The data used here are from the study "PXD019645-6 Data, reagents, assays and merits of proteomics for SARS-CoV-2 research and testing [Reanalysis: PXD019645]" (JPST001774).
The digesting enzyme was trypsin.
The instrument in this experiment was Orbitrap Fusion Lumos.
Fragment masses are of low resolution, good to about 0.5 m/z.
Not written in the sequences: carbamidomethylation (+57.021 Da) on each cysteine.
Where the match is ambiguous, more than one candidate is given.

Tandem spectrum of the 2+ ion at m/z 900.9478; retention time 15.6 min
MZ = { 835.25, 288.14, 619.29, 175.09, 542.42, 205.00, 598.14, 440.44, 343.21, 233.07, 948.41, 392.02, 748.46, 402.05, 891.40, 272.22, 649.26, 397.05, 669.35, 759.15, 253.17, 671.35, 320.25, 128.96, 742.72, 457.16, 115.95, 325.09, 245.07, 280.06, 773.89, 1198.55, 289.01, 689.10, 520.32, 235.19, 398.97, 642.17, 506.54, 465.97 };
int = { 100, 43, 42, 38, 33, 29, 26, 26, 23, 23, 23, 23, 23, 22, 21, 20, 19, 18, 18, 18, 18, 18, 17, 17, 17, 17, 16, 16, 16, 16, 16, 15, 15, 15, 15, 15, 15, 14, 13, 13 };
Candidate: AGITMESYLSESLMLR (prob. 0.99)
Mods: none; Matched intensity: 39%; Bonds covered: 8 of 15; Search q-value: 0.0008; Residues the ladder does not order: A1-G2, I3-T4, M5-E6, S7-L9, S12-M14
Fragment annotation: y(1) +R 175.09, y(2) +L 288.14, y(5) +SLM 619.29, y(6) +E 748.46, y(7) +S 835.25, y(10) +SYL 1198.55, b(2) +AG 128.96, b(4) +IT 343.21, b(4)-H2O 325.09, b(5)-NH3 457.16, y(8) or b(9)-H2O 948.41